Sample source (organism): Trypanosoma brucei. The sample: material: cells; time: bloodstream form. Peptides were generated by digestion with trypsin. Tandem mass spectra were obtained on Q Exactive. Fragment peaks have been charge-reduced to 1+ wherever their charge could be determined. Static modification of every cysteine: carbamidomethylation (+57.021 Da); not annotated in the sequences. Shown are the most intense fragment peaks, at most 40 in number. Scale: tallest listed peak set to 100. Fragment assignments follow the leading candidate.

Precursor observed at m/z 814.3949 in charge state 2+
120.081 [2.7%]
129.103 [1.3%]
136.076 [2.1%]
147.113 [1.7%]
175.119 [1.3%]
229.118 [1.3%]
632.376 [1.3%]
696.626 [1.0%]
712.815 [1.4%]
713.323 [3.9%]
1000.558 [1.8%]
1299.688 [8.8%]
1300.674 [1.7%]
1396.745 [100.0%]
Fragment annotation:
mz,ion
147.113,y1+ +K
632.376,y6+
129.103,y1-H2O+
120.081,Imm-F
Peptide call: FNQTQEM[Oxidation]TPAAFVK
Match probability: 0.60